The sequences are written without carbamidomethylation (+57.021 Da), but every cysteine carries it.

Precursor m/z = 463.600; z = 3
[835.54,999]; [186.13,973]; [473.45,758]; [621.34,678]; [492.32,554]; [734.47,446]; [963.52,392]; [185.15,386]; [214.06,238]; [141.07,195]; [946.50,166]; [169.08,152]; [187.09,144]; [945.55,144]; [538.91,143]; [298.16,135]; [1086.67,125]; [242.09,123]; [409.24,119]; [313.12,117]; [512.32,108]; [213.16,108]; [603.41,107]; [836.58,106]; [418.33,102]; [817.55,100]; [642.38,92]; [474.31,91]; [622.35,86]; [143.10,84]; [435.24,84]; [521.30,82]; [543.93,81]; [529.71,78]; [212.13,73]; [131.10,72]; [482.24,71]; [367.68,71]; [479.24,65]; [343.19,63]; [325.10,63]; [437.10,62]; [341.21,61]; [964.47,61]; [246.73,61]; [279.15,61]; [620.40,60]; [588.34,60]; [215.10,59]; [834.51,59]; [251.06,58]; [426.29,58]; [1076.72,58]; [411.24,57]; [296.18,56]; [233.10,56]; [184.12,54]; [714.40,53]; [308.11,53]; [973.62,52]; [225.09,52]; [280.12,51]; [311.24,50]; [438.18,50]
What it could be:
1. NVVLQTLEGHLR[+10.0083] [confident]
Mods: a heavy SILAC label on R12; Elemental formula: C54[13C]6H103N15[15N]4O18; Calculated monoisotopic mass: 1387.7811 Da; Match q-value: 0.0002; Species: Homo sapiens; Precursor neutral mass: 1387.778 Da; Residues whose order the peaks leave open: N1-V2
Fragment matches:
| m/z | ion |
|---|---|
| 835.54 | y7 |
| 186.13 | a2 |
| 473.45 | y8-H2O²⁺ |
| 621.34 | y5 |
| 492.32 | y4 |
| 734.47 | y6 |
| 963.52 | y8 |
| 185.15 | y1 |
| 214.06 | b2 |
| 946.50 | y8-NH3 |
| 945.55 | y8-H2O |
| 538.91 | y9²⁺ |
| 298.16 | y2 |
| 409.24 | b4-NH3 or y7-H2O²⁺ |
| 313.12 | b3 |
| 836.58 | y7 M+1 |
| 418.33 | y7²⁺ |
| 622.35 | y5 M+1 |
| 435.24 | y3 |
| 482.24 | y8²⁺ |
| 367.68 | y6²⁺ |
| 964.47 | y8 M+1 |
| 246.73 | y4²⁺ |
| 588.34 | y10²⁺ |
| 426.29 | b4 |
| 1076.72 | y9 |
| 296.18 | b3-NH3 |
| 311.24 | y5²⁺ |

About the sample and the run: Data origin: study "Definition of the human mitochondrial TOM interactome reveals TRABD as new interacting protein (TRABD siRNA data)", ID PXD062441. Source organism: Homo sapiens. Sample conditions: strain: HEK293 Flp-In T-REx; material: whole cell lysate; medium: SILAC DMEM high glucose with 10% dialyzed FBS; time: 72 h after siRNA transfection; silac mix: TRABD siRNA versus non-targeting siRNA. Protein digestion was performed with trypsin. Acquisition details: instrument Orbitrap Ascend, fragmentation HCD. Fragment tolerance: 0.5 m/z.